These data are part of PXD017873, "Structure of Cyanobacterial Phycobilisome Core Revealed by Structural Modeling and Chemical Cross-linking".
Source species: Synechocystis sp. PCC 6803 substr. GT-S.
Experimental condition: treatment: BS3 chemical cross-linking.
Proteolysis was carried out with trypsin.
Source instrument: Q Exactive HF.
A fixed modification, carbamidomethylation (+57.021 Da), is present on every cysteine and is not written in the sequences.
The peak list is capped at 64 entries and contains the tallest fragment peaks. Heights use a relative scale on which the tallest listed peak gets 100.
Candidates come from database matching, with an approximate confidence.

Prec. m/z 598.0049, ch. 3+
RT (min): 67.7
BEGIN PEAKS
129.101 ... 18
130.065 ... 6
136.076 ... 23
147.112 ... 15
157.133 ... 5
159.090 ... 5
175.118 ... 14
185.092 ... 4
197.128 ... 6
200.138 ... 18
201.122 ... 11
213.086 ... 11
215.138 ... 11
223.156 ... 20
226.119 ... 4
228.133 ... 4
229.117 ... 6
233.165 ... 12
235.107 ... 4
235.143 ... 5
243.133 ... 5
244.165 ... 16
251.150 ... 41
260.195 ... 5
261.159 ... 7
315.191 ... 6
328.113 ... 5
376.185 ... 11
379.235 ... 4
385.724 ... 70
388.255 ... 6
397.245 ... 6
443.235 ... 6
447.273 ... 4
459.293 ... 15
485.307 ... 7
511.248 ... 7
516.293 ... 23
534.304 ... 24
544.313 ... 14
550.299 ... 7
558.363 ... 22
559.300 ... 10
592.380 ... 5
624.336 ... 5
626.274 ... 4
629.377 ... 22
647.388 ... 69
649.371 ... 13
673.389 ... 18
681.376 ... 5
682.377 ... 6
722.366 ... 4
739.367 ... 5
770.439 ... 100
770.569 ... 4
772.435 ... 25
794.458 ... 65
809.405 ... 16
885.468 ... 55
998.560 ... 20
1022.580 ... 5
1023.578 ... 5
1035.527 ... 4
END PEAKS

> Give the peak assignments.
y1+ (147.112), y2+ (260.195), y3+ (388.255), y4+ (459.293), y5+ (558.363), y6+ (673.389), y7+ (770.439), y7++ (385.724), y8+ (885.468), y8++ (443.235), y9+ (998.560), b2+ (251.150), b4+ (447.273), b5+ (534.304), b6+ (647.388), b7+ (794.458), b9+ (1022.580), y1-H2O+ (129.101), b5-H2O+ (516.293), b6-H2O+ (629.377), b6-H2O++ (315.191), a2+ (223.156), int. DP-CO (185.092), int. PV (197.128), int. SL (201.122), int. DP (213.086), int. ID (229.117), int. LF-CO (233.165), int. LF (261.159), int. DPD (328.113), int. FID (376.185), int. IPVS (397.245), int. PDVAQ (511.248), int. PVSLF (544.313), int. PDVAQL (624.336), b9+ iso1 (1023.578)

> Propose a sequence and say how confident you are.
  HIPVSLFIDPDVAQLK (confidence 99%)